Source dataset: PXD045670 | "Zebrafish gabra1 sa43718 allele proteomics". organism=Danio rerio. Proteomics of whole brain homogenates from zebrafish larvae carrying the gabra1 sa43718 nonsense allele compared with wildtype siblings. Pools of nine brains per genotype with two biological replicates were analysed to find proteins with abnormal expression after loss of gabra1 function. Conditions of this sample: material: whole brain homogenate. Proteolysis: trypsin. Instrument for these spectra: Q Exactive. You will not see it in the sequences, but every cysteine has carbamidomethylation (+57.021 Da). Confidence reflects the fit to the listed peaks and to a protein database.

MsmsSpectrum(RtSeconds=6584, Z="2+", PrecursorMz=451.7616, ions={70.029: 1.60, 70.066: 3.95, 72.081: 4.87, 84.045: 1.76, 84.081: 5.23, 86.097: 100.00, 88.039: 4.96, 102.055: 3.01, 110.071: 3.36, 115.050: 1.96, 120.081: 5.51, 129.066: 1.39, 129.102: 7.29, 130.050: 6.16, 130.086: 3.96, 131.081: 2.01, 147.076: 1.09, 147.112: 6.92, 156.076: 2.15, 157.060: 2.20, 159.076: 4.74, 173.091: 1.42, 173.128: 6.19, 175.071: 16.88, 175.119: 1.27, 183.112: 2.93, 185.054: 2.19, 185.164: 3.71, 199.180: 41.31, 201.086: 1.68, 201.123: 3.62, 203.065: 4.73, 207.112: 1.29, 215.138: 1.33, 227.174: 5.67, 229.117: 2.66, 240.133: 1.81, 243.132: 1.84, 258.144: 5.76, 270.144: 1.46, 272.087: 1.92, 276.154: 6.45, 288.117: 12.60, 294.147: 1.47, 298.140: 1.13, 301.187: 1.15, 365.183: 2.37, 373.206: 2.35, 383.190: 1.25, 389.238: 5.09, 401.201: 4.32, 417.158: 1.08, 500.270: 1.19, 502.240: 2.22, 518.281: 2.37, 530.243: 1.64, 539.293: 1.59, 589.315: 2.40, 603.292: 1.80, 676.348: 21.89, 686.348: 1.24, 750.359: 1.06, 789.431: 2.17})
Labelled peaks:
| m/z | ion |
|---|---|
| 147.11 | y1 |
| 276.15 | y2 |
| 389.24 | y3 |
| 518.28 | y4 |
| 589.32 | y5 |
| 676.35 | y6 |
| 789.43 | y7 |
| 227.17 | b2 |
| 129.10 | y1-H2O |
| 130.09 | y1-NH3 |
| 258.14 | y2-H2O |
| 500.27 | y4-H2O |
| 199.18 | a2 |
| 131.08 | SA-CO internal |
| 159.08 | SA internal |
| 173.09 | AE-CO internal |
| 173.13 | IS-CO internal |
| 183.11 | IS-H2O internal |
| 201.09 | AE internal |
| 201.12 | IS internal |
| 215.14 | EI-CO internal |
| 243.13 | EI internal |
| 288.12 | SAE internal |
| 401.20 | ISAE internal |
| 84.05 | imm E-H2O |
| 84.08 | imm K-NH3 |
| 86.10 | imm L/I |
| 102.06 | imm E |
Potential peptides:
1. LISAEIEK (99%)
Mods: none
Elemental formula: C40H71N9O14
Mass error: -3.8 ppm
Explained intensity: 73%
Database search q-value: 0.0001
Protein match: KH domain-containing, RNA-binding, signal transduction-associated protein 1 (khdrbs1b, Q6NW62)
Position in protein: 28-35
Organism: Danio rerio
Order not shown by the fragments: none
Probable second peptide in the scan: DSLDSSFTHAM(+15.99)K, charge 3, m/z 452.20; its peaks: b2 203.07, y2 294.15, y3 365.18, y4 502.24, y5 603.29, y6 750.36